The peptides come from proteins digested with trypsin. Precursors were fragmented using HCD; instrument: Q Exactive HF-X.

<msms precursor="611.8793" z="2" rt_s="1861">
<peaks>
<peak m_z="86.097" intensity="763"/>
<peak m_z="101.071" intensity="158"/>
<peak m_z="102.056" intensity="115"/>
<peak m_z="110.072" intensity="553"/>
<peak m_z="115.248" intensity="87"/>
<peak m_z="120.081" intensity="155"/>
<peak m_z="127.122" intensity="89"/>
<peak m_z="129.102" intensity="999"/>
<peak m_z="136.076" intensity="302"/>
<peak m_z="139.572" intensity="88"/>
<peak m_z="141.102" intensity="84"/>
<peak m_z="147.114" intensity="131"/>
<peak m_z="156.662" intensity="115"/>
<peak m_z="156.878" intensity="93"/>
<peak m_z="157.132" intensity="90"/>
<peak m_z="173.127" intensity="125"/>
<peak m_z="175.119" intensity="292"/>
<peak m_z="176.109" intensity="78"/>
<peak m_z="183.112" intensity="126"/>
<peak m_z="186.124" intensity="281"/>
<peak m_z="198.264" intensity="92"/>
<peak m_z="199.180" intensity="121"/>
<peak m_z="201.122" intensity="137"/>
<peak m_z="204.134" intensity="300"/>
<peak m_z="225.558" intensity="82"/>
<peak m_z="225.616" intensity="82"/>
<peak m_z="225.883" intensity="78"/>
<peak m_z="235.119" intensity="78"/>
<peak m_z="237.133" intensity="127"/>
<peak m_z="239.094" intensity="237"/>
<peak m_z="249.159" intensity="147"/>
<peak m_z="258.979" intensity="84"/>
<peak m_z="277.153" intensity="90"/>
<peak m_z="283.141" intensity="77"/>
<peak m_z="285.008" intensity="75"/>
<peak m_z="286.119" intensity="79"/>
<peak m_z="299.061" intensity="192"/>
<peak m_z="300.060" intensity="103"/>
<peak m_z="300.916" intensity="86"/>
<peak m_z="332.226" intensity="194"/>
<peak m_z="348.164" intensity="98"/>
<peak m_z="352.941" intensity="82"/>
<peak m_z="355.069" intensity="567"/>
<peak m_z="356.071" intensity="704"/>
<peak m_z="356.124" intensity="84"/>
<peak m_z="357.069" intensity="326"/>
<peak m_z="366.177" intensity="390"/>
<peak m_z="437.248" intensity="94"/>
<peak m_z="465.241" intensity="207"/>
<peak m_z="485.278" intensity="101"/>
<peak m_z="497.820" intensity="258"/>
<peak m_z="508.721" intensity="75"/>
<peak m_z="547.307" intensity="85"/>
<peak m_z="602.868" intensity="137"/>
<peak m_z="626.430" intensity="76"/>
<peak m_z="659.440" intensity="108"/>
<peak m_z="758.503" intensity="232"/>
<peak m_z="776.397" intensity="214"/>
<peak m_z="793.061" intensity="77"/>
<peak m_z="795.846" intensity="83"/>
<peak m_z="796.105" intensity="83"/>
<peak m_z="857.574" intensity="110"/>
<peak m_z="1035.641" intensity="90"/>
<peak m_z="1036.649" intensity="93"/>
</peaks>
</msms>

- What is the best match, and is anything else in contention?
  LDHVVTIIKGK
Chance of being right: 99%

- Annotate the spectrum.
  y1-H2O 129.102
immonium L/I 86.097
immonium H 110.072
b3 366.177
y2 204.134
y2-H2O 186.124
y9++ 497.820
y7 758.503
b4 465.241
y3 332.226
precursor-H2O++ 602.868
a2 201.122
y1 147.114
y8 857.574
y6 659.440
b3-H2O 348.164
a4 437.248

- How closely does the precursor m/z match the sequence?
  The computed m/z is 611.8795; the error is therefore -0.4 ppm.

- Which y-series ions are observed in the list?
  y1, y2, y3, y6, y7, y8 and y9.

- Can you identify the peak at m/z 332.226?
  m/z 332.226 is labelled y3, which refers to the last 3 residues (KGK), charge 1+.

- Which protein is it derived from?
  Protein arginine N-methyltransferase 1 (PRMT1, Q99873), residues 135 to 145.